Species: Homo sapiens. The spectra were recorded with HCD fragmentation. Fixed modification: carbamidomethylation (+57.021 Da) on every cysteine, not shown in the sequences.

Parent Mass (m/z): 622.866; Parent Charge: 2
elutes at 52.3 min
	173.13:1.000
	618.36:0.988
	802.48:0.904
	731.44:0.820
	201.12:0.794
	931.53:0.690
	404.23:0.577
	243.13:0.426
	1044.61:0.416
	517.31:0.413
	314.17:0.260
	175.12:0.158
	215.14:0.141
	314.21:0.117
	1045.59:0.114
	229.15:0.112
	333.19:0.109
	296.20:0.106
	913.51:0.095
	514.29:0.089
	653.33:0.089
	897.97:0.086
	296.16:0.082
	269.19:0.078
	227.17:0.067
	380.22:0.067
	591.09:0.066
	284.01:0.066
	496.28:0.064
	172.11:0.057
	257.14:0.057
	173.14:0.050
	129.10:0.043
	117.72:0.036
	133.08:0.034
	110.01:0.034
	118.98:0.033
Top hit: SLLEALTLASAR 0.99
Monoisotopic mass: 1243.7136 Da | Explained intensity: 89% | Protein: ATP-sensitive inward rectifier potassium channel 11 (KCNJ11, Q14654) | Order not fixed by the main ion series: S1-L2, S10-A11
Interpreted peaks: 173.13 a2; 175.12 y1; 201.12 b2; 215.14 int. LT; 227.17 int. LL; 243.13 int. LE; 296.16 int. LEA-H2O; 296.20 b3-H2O; 314.17 int. LEA; 314.21 b3; 333.19 y3; 404.23 y4; 496.28 b5-H2O; 514.29 b5; 517.31 y5; 618.36 y6; 731.44 y7; 802.48 y8; 913.51 y9-H2O; 931.53 y9; 1044.61 y10